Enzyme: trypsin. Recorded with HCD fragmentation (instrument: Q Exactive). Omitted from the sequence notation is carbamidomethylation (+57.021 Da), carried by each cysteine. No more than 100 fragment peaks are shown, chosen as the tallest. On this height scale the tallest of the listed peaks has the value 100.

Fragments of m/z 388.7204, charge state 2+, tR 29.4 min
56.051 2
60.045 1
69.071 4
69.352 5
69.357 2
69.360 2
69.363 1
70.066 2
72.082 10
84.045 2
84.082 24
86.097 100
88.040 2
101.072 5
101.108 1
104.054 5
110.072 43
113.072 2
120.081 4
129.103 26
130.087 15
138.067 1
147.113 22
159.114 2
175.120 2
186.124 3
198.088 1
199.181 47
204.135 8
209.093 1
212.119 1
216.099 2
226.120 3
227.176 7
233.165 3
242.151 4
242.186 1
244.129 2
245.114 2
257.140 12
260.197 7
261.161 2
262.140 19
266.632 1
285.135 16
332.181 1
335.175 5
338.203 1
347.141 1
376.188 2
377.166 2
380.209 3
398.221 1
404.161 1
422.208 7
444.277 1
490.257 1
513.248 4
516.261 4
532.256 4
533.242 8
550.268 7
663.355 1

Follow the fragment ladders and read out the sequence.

Precursor m/z 388.7204, charge 2+, neutral mass 775.426 Da.

Series: y; read from: C-terminus; start: water plus a proton (19.018):
y1 147.113: +128.095 = K
y2 204.135: +57.022 = G
y3 335.175: +131.040 = M
y4 422.208: +87.033 = S
y5 550.268: +128.060 = Q
y6 663.355: +113.087 = L/I
From the last y ion to the whole peptide (MH+): 113.08 = L/I

The peptide comes out as IIQSMGK, calculated mass 775.426 Da. Telling L from I takes more than these masses.

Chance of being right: 0.99
Fragment assignments: 60.045: imm S, 84.045: imm Q-NH3, 84.082: imm K-NH3, 86.097: imm L/I, 101.072: imm Q, 101.108: imm K, 104.054: imm M, 129.103: y1-H2O, 130.087: y1-NH3, 147.113: y1, 186.124: y2-H2O, 198.088: int. QS-H2O, 199.181: a2, 204.135: y2, 216.099: int. QS, 227.176: b2, 242.151: int. IQ, 266.632: y5-H2O++, 332.181: y6++, 335.175: y3, 347.141: int. QSM, 380.209: precursor-NH3++, 404.161: int. QSMG, 422.208: y4, 532.256: y5-H2O, 533.242: y5-NH3, 550.268: y5, 663.355: y6